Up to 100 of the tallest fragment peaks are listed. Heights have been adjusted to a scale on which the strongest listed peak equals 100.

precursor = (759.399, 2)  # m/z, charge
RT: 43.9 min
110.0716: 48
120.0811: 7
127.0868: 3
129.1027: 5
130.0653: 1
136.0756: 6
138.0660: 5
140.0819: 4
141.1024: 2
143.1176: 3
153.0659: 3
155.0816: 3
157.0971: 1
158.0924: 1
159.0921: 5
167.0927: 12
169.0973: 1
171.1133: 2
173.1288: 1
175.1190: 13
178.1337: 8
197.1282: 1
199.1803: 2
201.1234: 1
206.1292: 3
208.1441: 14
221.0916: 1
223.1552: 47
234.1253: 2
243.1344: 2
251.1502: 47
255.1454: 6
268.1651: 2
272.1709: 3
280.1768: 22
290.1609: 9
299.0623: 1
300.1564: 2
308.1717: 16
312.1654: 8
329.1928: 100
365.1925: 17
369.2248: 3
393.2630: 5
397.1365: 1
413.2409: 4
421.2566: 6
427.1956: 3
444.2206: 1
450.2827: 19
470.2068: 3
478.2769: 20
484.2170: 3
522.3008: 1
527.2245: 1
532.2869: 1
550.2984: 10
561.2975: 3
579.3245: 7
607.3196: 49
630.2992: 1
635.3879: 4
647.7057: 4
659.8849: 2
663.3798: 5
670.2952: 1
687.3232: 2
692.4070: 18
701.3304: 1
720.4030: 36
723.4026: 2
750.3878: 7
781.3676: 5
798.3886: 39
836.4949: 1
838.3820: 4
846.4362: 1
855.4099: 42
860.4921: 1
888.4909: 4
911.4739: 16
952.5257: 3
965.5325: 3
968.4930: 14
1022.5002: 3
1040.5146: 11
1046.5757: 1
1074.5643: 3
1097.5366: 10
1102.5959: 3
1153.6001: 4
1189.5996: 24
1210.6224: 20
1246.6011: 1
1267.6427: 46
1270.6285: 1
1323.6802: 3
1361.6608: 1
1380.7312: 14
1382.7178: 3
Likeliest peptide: HLGLE[Carbamidomethyl]IPAWDGPR (confidence 50%); or something else (confidence 50%)
Labelled peaks:
110.07  immonium H
127.09  internal GP-CO
141.10  internal PA-CO
143.12  internal LG-CO
155.08  internal GP
158.09  y1-NH3+
159.09  immonium W
169.10  internal PA
171.11  internal LG
175.12  y1+
223.16  a2+
251.15  b2+
255.15  y2-NH3+
272.17  y2+
280.18  a3+
290.16  b3-H2O+
300.16  internal LE[Carbamidomethyl]
308.17  b3+
312.17  y3-NH3+
329.19  y3+
393.26  a4+
413.24  internal LE[Carbamidomethyl]I
421.26  b4+
427.20  y4-NH3+
444.22  y4+
470.21  internal PAWD
527.22  internal PAWDG
579.32  a5+
607.32  b5+
630.30  y5+
692.41  a6+
701.33  y6+
720.40  b6+
750.39  precursor-H2O++
781.37  y7-NH3+
798.39  y7+
888.49  b8+
911.47  y8+
1046.58  a9+
1074.56  b9+
1097.54  y9+
1189.60  b10+
1210.62  y10+
1267.64  y11+
1380.73  y12+

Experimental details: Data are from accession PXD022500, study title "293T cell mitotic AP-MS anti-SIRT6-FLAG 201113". Source organism: Homo sapiens. The digest was prepared with trypsin. The peptide ions were fragmented by HCD; the mass spectrometer was Q Exactive HF.